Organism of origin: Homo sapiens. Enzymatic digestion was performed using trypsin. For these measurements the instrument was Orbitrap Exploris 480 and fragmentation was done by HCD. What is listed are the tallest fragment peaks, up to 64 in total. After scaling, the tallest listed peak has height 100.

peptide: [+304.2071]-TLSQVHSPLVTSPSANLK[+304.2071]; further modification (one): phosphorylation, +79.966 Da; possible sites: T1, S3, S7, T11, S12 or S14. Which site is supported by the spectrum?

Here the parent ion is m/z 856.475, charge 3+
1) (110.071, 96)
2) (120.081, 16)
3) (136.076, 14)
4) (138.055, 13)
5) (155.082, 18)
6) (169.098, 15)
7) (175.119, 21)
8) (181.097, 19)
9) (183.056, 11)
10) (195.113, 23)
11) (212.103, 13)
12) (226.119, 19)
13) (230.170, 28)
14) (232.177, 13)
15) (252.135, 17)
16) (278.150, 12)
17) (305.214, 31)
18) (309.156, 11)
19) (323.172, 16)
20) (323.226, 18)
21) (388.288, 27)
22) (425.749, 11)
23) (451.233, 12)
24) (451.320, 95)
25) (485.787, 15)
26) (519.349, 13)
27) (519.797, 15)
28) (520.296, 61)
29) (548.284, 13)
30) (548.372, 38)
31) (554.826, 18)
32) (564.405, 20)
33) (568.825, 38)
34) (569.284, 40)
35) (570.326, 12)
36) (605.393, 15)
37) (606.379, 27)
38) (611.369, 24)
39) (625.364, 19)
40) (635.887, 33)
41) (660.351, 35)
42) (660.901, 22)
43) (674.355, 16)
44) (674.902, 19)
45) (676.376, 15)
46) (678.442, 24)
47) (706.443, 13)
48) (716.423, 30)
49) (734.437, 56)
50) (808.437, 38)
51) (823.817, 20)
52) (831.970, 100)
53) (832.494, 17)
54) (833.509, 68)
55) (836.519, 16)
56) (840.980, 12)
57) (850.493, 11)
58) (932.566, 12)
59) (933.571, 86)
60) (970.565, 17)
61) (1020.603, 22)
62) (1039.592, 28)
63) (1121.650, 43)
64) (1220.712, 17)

The site is S7: [+304.2071]-TLSQVHS[+79.9663]PLVTSPSANLK[+304.2071]. Ion(s) b3 at 606.379, b4 at 734.437 and b5 at 833.509: match for S7, no match for S3. Looking at b7++ at 569.284, y8 at 1121.650 and y9 at 1220.712, the match is with S7, not with T11. Modification at S7 explains b7++ at 569.284, y7 at 1020.603 and y8 at 1121.650; modification at S12 does not.

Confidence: high, 99%
Peak assignments:
| m/z | ion |
|---|---|
| 110.071 | imm H |
| 451.320 | y1 |
| 933.571 | y6 |
| 833.509 | b5 |
| 520.296 | b7-H3PO4++ |
| 734.437 | b4 |
| 1121.650 | y8 |
| 569.284 | b7++ |
| 568.825 | b8-H3PO4++ |
| 305.214 | whole tag |
| 716.423 | b4-H2O |
| 1039.592 | b7-H3PO4 |
| 606.379 | b3 |
| 678.442 | y3 |
| 1020.603 | y7 |
| 564.405 | y2 |
| 823.817 | parent-H3PO4+++ |
| 674.902 | b10-H3PO4++ |
| 625.364 | b9-H3PO4++ |
| 1220.712 | y9 |
| 970.565 | b6 |
| 674.355 | b9++ |
| 836.519 | y5 |
| 485.787 | b6++ |
| 706.443 | a4 |
| 519.349 | b2 |